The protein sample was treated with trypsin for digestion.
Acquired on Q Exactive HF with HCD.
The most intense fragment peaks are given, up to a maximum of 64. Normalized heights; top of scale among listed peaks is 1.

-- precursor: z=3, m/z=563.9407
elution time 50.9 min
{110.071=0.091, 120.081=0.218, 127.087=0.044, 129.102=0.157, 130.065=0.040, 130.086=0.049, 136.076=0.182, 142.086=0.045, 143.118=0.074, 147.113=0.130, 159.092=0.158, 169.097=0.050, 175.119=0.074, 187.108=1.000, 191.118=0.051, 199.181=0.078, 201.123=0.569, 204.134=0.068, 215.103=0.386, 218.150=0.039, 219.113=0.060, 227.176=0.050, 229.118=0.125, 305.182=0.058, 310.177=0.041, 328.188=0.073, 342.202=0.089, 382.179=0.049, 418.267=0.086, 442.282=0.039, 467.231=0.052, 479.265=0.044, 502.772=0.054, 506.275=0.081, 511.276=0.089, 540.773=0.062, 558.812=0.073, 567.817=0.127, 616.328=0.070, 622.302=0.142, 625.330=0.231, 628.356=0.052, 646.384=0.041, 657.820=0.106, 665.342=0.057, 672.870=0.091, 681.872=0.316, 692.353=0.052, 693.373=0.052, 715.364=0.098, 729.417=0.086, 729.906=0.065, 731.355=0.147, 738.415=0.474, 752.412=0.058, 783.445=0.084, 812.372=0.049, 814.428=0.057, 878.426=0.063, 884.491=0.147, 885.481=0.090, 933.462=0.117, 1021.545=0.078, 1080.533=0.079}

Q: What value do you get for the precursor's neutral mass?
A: From (m/z − 1.00728) × 3 we get 1688.800 Da.

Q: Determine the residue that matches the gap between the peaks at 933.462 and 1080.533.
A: The gap comes to 147.071. The residue that fits is phenylalanine (F), residue mass 147.068.

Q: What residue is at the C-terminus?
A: Residue: lysine (K).

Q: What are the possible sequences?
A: DIFAYFSGDKDVQGK (confident, 99%)

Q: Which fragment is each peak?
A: 147.11 -> y1, 204.13 -> y2, 933.46 -> y9, 467.23 -> y9++, 1080.53 -> y10, 540.77 -> y10++, 622.30 -> y11++, 657.82 -> y12++, 731.36 -> y13++, 229.12 -> b2, 129.10 -> y1-H2O, 130.09 -> y1-NH3, 187.11 -> y2-NH3, 201.12 -> a2, 382.18 -> int(FAY), 120.08 -> immonium F, 136.08 -> immonium Y
Likely interfering peptide: DVLLDIHTHLDLSAK/3 at m/z 563.98, with 215.10 -> b2, 218.15 -> y2, 305.18 -> y3, 328.19 -> b3, 418.27 -> y4, 1021.55 -> y9